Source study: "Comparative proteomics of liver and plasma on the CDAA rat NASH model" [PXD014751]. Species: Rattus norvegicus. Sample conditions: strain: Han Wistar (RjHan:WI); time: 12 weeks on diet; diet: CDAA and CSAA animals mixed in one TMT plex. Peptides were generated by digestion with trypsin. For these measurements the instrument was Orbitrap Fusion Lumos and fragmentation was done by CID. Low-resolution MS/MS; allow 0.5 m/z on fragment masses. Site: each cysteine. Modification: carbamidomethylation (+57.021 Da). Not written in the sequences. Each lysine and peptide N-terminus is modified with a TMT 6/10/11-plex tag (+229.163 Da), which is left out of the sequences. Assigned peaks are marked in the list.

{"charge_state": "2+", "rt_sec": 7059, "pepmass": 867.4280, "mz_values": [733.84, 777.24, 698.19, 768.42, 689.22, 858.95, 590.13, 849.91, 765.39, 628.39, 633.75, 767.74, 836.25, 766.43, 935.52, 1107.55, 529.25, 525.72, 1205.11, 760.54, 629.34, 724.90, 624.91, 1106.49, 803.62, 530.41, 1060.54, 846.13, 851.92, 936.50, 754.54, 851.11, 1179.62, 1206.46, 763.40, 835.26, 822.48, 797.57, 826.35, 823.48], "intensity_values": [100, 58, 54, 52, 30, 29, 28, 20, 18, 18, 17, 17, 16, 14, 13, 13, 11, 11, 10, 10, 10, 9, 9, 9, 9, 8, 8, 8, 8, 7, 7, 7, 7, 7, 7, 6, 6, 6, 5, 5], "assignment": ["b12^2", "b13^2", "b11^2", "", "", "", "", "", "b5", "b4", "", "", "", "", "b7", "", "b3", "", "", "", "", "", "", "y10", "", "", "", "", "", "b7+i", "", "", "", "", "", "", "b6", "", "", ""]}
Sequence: EAVVHGLNESEASY
Reliability: very strong
Monoisotopic mass: 1732.8471 Da; Bonds covered: 8 of 13; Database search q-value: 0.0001; Taxon: Rattus norvegicus; Residues the ladder does not order: E1-V3, N8-E11